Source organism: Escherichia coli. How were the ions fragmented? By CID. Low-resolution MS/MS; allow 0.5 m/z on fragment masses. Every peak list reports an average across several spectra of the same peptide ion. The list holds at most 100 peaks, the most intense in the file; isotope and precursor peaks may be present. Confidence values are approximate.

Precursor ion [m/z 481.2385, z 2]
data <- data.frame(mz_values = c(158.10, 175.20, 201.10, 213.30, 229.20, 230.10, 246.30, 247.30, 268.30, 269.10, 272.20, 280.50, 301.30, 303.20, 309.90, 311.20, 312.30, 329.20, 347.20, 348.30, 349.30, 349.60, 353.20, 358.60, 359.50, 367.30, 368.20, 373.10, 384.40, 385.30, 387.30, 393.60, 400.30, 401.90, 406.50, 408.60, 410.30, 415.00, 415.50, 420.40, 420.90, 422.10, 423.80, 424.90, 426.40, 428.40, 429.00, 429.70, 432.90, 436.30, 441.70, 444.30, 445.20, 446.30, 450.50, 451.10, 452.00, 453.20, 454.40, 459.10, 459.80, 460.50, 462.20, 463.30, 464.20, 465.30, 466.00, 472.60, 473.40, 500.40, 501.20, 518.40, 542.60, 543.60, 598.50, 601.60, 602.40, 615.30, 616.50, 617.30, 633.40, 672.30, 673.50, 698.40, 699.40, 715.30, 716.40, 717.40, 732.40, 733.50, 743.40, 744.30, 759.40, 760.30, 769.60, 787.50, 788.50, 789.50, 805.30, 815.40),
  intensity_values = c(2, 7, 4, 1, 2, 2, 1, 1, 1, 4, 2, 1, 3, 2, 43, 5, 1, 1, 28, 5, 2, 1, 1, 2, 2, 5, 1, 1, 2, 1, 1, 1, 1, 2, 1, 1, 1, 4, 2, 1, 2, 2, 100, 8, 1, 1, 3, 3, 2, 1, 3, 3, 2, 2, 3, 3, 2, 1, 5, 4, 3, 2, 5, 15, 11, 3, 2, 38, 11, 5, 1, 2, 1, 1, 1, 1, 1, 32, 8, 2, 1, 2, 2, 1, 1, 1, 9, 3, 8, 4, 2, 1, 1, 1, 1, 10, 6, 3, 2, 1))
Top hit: DLDRDTAR 0.99
Calculated mass: 960.4625 Da; Share of listed intensity explained: 59%; Bonds covered: 6 of 7; Protein: Uncharacterized protein YbiB (ybiB, P30177); Taxon: Escherichia coli; Stretches of unproven order: L2-D3
Identified fragments: 175.20 y1, 201.10 a2, 309.90 y5^2, 347.20 y3, 423.80 y7^2, 444.30 y4-18, 462.20 y4, 472.60 prec-18^2, 500.40 b4, 501.20 b4 iso1, 615.30 b5, 716.40 b6, 717.40 b6 iso1, 787.50 b7, 788.50 b7 iso1